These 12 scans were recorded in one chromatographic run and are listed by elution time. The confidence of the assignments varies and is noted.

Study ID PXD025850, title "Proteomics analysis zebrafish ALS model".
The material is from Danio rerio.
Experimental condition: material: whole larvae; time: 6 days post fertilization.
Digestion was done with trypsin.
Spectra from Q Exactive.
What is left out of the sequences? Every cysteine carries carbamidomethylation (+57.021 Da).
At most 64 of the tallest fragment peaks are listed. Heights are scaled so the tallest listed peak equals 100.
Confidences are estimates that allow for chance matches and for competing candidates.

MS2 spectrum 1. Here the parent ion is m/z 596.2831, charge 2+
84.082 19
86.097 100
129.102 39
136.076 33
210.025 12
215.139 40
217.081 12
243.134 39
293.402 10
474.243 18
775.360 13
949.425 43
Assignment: IESSSVDGQNR (strong)
Modified residues: none
Calculated mass: 1190.5527 Da
Precursor error: -0.9 ppm
Cleavages seen: 3 of 10
Protein: Nidogen-2 isoform X1 (nid2a, A0A8M2BH70)
Stretches of unproven order: I1-E2, S3-D7, Q9-R11
Peak assignments:
* 86.097 = imm. L/I
* 215.139 = a2
* 217.081 = int. ES
* 243.134 = b2
* 474.243 = y4
* 775.360 = b8
* 949.425 = y9

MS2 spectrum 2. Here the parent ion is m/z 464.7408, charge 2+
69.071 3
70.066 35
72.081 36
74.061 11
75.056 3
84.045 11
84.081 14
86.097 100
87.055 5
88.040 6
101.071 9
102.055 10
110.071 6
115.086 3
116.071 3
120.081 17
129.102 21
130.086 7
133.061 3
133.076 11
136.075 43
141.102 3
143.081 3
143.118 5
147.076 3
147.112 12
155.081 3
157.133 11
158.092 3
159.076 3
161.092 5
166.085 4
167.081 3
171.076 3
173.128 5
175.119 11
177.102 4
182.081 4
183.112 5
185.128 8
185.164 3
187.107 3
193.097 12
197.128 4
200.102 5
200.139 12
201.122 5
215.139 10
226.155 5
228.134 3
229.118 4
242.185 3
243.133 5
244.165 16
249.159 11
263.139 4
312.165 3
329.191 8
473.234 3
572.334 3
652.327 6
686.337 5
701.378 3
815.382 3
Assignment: IEDLEPGR (strong)
Modified residues: none
Calculated mass: 927.4662 Da
Precursor error: +1.0 ppm
Cleavages seen: 4 of 7
Protein: Titin isoform X1 (ttn.1, A0AC58GHJ4)
Stretches of unproven order: D3-E5, P6-G7
Peak assignments:
* 70.066 = imm. P
* 84.045 = imm. E-H2O
* 86.097 = imm. L/I
* 88.040 = imm. D
* 102.055 = imm. E
* 158.092 = y1-NH3
* 175.119 = y1
* 215.139 = a2
* 243.133 = b2
* 312.165 = y3-NH3
* 329.191 = y3
* 686.337 = y6
* 815.382 = y7

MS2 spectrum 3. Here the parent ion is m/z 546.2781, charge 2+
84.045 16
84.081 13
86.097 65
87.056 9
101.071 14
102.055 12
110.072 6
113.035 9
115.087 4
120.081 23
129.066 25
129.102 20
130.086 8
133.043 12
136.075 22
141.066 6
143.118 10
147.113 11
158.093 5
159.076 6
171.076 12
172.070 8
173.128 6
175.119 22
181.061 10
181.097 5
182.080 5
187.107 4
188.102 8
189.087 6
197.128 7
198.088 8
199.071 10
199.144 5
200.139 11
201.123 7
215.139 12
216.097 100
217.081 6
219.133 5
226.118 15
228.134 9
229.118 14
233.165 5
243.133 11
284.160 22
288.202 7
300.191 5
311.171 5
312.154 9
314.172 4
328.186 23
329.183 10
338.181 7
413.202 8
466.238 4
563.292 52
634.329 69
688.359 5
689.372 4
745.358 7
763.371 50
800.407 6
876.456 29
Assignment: TNLEAPQYR (very strong)
Modified residues: none
Calculated mass: 1090.5407 Da
Precursor error: +0.8 ppm
Cleavages seen: 7 of 8
Protein: Prolyl endopeptidase isoform X1 (prep, A0AC58I311)
Stretches of unproven order: T1-N2
Peak assignments:
* 84.045 = imm. E-H2O
* 86.097 = imm. L/I
* 87.056 = imm. N
* 101.071 = imm. Q
* 102.055 = imm. E
* 136.075 = imm. Y
* 158.093 = y1-NH3
* 175.119 = y1
* 188.102 = a2
* 198.088 = b2-H2O
* 199.071 = b2-NH3
* 200.139 = int. NL-CO
* 215.139 = int. LE-CO
* 216.097 = b2
* 226.118 = int. PQ
* 228.134 = int. NL
* 243.133 = int. LE
* 311.171 = b3-H2O
* 312.154 = b3-NH3
* 314.172 = int. LEA
* 329.183 = b3
* 338.181 = y2
* 466.238 = y3
* 563.292 = y4
* 634.329 = y5
* 745.358 = y6-H2O
* 763.371 = y6
* 876.456 = y7

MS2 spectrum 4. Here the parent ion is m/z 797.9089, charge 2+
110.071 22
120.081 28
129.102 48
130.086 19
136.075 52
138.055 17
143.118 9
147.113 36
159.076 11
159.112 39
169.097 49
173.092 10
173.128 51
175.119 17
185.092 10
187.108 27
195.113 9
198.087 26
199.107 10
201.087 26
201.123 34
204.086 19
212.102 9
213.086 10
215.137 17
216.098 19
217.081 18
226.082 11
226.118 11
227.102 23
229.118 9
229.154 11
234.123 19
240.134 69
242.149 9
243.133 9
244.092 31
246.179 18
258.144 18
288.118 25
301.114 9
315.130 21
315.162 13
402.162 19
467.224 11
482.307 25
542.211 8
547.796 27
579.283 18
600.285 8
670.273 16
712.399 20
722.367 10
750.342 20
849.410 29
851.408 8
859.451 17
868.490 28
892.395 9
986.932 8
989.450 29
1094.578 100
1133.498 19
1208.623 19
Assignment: VSAENPEGVTEHVVK (very strong)
Modified residues: none
Calculated mass: 1593.7999 Da
Precursor error: +2.1 ppm
Cleavages seen: 9 of 14
Protein: Titin isoform X1 (ttn.1, A0AC58GHJ4)
Stretches of unproven order: V1-S2, P6-E7, G8-V9, T10-E11, H12-V13
Peak assignments:
* 110.071 = imm. H
* 129.102 = y1-H2O
* 130.086 = y1-NH3
* 147.113 = y1
* 159.112 = a2
* 169.097 = b2-H2O
* 187.108 = b2
* 229.154 = y2-NH3
* 240.134 = b3-H2O
* 246.179 = y2
* 258.144 = b3
* 288.118 = int. SAE
* 315.130 = int. AEN
* 402.162 = int. SAEN
* 467.224 = int. VTEH
* 482.307 = y4
* 547.796 = y10++
* 712.399 = y6
* 868.490 = y8
* 1094.578 = y10
* 1208.623 = y11

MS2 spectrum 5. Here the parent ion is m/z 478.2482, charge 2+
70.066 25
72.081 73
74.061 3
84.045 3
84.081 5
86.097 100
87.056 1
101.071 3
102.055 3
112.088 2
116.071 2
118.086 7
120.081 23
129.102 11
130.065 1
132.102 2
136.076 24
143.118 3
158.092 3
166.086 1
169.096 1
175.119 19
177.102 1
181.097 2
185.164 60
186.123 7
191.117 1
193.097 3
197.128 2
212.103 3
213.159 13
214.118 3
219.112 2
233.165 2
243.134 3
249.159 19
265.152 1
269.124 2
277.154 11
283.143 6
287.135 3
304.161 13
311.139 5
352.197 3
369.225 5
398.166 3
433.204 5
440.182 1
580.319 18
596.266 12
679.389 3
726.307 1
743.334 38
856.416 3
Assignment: VIFYEER (very strong)
Modified residues: none
Calculated mass: 954.4811 Da
Precursor error: +0.8 ppm
Cleavages seen: 6 of 6
Stretches of unproven order: none
Peak assignments:
* 72.081 = imm. V
* 84.045 = imm. E-H2O
* 86.097 = imm. L/I
* 102.055 = imm. E
* 112.088 = imm. R-NH3
* 120.081 = imm. F
* 136.076 = imm. Y
* 158.092 = y1-NH3
* 175.119 = y1
* 185.164 = a2
* 213.159 = b2
* 283.143 = int. FY-CO
* 287.135 = y2-NH3
* 304.161 = y2
* 311.139 = int. FY
* 433.204 = y3
* 440.182 = int. FYE
* 596.266 = y4
* 726.307 = y5-NH3
* 743.334 = y5
* 856.416 = y6

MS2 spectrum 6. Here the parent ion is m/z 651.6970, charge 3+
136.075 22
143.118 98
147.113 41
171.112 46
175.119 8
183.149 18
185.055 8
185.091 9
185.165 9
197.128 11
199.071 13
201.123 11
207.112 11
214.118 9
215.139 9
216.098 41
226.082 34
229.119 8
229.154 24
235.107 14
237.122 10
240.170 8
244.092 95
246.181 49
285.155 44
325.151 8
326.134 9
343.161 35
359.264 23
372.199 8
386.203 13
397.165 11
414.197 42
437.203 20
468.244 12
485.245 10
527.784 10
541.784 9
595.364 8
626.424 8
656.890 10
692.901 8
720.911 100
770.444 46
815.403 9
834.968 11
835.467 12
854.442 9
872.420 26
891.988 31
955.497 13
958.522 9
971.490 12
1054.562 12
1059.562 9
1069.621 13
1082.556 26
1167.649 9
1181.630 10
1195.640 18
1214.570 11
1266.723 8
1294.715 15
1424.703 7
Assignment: AVNEVGASRPSSTAGPIIVK (very strong)
Modified residues: none
Calculated mass: 1952.0691 Da
Precursor error: +0.0 ppm
Cleavages seen: 9 of 19
Protein: Titin isoform X1 (ttn.1, A0AC58GHJ4)
Stretches of unproven order: A1-V2, G6-R9, P10-A14, G15-I17
Peak assignments:
* 143.118 = a2
* 147.113 = y1
* 171.112 = b2
* 185.091 = int. PS
* 201.123 = int. EV-CO
* 214.118 = int. VN
* 216.098 = int. GAS
* 226.082 = int. NE-H2O
* 229.119 = int. EV
* 229.154 = y2-NH3
* 244.092 = int. NE
* 246.181 = y2
* 285.155 = b3
* 325.151 = int. VNE-H2O
* 343.161 = int. VNE
* 359.264 = y3
* 372.199 = int. GASR
* 386.203 = a4
* 414.197 = b4
* 626.424 = y6
* 720.911 = y15++
* 770.444 = y16++
* 834.968 = y17++
* 835.467 = y17++ 13C
* 891.988 = y18++
* 1069.621 = y11

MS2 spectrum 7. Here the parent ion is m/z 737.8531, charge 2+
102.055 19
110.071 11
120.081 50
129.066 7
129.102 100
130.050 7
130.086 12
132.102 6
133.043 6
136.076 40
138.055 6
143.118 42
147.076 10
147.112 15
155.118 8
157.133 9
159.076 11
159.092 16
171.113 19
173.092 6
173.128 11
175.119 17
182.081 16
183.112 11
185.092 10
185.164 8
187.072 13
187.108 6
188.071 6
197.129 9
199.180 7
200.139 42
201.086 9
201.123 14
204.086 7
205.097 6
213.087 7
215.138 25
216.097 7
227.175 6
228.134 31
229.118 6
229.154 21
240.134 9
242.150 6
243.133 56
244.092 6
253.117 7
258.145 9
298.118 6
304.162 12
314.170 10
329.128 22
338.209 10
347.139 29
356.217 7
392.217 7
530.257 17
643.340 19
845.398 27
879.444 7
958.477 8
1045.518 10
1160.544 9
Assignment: GLGSDSISDLPEER (very strong)
Modified residues: none
Calculated mass: 1473.6947 Da
Precursor error: -2.1 ppm
Cleavages seen: 10 of 13
Protein: Tpd52 like 2b isoform X1 (tpd52l2b, A0A8M9PWB5)
Stretches of unproven order: G1-L2, S8-D9, P11-E12
Peak assignments:
* 102.055 = imm. E
* 143.118 = a2
* 171.113 = b2
* 175.119 = y1
* 200.139 = a3
* 228.134 = b3
* 240.134 = int. LGS-H2O
* 258.145 = int. LGS
* 304.162 = y2
* 530.257 = y4
* 643.340 = y5
* 845.398 = y7
* 958.477 = y8
* 1045.518 = y9
* 1160.544 = y10

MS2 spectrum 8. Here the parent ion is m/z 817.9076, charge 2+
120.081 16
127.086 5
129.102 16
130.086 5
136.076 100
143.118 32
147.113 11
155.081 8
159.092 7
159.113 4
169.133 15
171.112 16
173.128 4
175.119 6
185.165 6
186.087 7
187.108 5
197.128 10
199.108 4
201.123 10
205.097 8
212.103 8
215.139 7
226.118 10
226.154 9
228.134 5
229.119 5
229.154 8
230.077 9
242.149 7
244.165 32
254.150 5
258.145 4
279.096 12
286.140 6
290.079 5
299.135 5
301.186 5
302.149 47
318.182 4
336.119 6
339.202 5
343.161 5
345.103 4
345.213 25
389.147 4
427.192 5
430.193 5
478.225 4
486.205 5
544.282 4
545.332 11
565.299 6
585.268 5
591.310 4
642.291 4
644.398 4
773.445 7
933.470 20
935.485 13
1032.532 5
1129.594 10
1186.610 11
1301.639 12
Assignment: GLYDGPVCEVTVTPK (very strong)
Modified residues: only the fixed ones
Calculated mass: 1633.8022 Da
Precursor error: -0.9 ppm
Cleavages seen: 12 of 14
Protein: Dihydropyrimidinase-related protein 2 (dpysl2a, A0A8M1RM42)
Stretches of unproven order: G1-L2, T11-V12
Peak assignments:
* 127.086 = int. GP-CO
* 129.102 = y1-H2O
* 130.086 = y1-NH3
* 136.076 = imm. Y
* 143.118 = a2
* 147.113 = y1
* 155.081 = int. GP
* 169.133 = int. PV-CO
* 171.112 = b2
* 173.128 = int. VT-CO
* 197.128 = int. PV
* 199.108 = int. TP
* 201.123 = int. VT
* 226.154 = y2-H2O
* 229.119 = int. EV
* 244.165 = y2
* 254.150 = int. GPV
* 279.096 = int. YD
* 290.079 = int. CE
* 336.119 = int. YDG
* 345.213 = y3
* 389.147 = int. VCE
* 486.205 = int. PVCE
* 545.332 = y5
* 565.299 = y10++
* 585.268 = b6-H2O
* 644.398 = y6
* 773.445 = y7
* 933.470 = y8
* 1032.532 = y9
* 1129.594 = y10
* 1186.610 = y11
* 1301.639 = y12

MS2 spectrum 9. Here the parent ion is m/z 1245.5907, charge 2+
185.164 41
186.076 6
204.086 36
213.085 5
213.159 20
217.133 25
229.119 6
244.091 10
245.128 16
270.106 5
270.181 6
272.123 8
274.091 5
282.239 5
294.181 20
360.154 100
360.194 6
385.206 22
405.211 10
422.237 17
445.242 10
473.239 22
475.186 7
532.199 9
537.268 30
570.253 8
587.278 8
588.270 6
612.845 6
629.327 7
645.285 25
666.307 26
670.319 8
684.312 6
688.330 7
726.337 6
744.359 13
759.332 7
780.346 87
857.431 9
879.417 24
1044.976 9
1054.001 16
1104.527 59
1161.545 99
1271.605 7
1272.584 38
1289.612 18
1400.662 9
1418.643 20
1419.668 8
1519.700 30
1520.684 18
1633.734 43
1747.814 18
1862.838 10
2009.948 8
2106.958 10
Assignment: IVGDPFDLNTEQGPQVNEDQFK (very strong)
Modified residues: none
Calculated mass: 2489.1710 Da
Precursor error: -1.7 ppm
Cleavages seen: 17 of 21
Protein: aldehyde dehydrogenase (NAD(+)) (aldh2.2, Q6TH48)
Stretches of unproven order: I1-V2, P5-F6, P14-Q15, F21-K22
Peak assignments:
* 185.164 = a2
* 213.085 = int. DP
* 213.159 = b2
* 217.133 = int. PF-CO
* 229.119 = int. DL
* 244.091 = int. NE
* 245.128 = int. PF
* 270.106 = int. GDP
* 270.181 = b3
* 272.123 = int. VGD
* 294.181 = y2
* 360.154 = int. DPF
* 385.206 = b4
* 405.211 = y3-NH3
* 422.237 = y3
* 473.239 = int. PFDL
* 537.268 = y4
* 587.278 = int. PFDLN
* 629.327 = b6
* 666.307 = y5
* 688.330 = int. PFDLNT
* 726.337 = b7-H2O
* 744.359 = b7
* 780.346 = y6
* 857.431 = b8
* 879.417 = y7
* 1044.976 = y18-NH3++
* 1104.527 = y9
* 1161.545 = y10
* 1271.605 = y11-H2O
* 1272.584 = y11-NH3
* 1289.612 = y11
* 1418.643 = y12
* 1519.700 = y13
* 1633.734 = y14

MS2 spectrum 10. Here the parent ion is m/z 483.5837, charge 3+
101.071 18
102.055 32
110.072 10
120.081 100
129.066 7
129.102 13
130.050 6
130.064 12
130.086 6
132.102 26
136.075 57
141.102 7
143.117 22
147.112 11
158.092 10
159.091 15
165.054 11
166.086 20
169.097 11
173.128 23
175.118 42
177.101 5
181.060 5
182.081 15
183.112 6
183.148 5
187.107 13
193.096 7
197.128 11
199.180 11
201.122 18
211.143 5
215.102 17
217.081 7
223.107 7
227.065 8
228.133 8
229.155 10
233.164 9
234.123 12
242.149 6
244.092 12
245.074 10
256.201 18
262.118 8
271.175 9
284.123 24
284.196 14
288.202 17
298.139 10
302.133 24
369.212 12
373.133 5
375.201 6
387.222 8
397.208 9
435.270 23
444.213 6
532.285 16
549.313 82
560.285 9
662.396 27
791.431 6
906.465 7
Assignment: VDSLQDEINFLR (very strong)
Modified residues: none
Calculated mass: 1447.7307 Da
Precursor error: -1.0 ppm
Cleavages seen: 9 of 11
Protein: Keratin 5 (krt5, F1QV31)
Stretches of unproven order: V1-D2, L4-Q5
Peak assignments:
* 101.071 = imm. Q
* 102.055 = imm. E
* 120.081 = imm. F
* 158.092 = y1-NH3
* 173.128 = int. SL-CO
* 175.118 = y1
* 183.112 = int. SL-H2O
* 187.107 = a2
* 201.122 = int. SL
* 215.102 = b2
* 217.081 = int. DE-CO
* 227.065 = int. DE-H2O
* 228.133 = int. IN
* 234.123 = int. NF-CO
* 242.149 = int. LQ
* 244.092 = int. QD
* 245.074 = int. DE
* 262.118 = int. NF
* 271.175 = y2-NH3
* 284.123 = b3-H2O
* 288.202 = y2
* 302.133 = b3
* 373.133 = int. QDE
* 375.201 = int. INF
* 397.208 = b4-H2O
* 435.270 = y3
* 532.285 = y4-NH3
* 549.313 = y4
* 662.396 = y5
* 791.431 = y6
* 906.465 = y7

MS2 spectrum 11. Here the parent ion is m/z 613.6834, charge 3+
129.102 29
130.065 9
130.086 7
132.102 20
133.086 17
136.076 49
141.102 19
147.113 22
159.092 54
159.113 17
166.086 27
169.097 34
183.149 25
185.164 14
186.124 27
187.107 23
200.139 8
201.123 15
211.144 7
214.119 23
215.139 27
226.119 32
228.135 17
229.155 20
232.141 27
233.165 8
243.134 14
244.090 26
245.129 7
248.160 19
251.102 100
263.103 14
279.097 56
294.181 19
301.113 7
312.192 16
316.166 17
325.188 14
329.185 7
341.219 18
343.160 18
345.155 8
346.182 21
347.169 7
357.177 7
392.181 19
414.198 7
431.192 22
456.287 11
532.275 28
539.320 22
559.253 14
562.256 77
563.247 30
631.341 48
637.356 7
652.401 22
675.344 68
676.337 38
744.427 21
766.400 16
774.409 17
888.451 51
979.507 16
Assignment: VSPITINLINVLSENGR (strong)
Modified residues: none
Calculated mass: 1838.0262 Da
Precursor error: +1.2 ppm
Cleavages seen: 7 of 16
Protein: ATP synthase peripheral stalk subunit OSCP, mitochondrial (atp5po, Q6DRD1)
Stretches of unproven order: V1-S2, P3-I9, S13-E14, G16-R17
Peak assignments:
* 159.113 = a2
* 169.097 = b2-H2O
* 187.107 = b2
* 232.141 = y2
* 294.181 = int. PIT-H2O
* 301.113 = int. ENG
* 312.192 = int. PIT
* 341.219 = int. INL
* 346.182 = y3
* 539.320 = int. PITIN
* 562.256 = y5
* 652.401 = int. PITINL
* 675.344 = y6
* 774.409 = y7
* 888.451 = y8

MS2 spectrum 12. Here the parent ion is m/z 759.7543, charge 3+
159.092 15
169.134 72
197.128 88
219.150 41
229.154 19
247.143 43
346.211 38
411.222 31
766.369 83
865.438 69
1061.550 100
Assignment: FVVLPVVDSIFPVVGSTTGSTR (weak)
Peak assignments:
* 169.134 = int. PV-CO
* 197.128 = int. PV
* 219.150 = a2
* 247.143 = b2
* 346.211 = b3
* 411.222 = int. PVVD
* 766.369 = y8
* 865.438 = y9
* 1061.550 = y11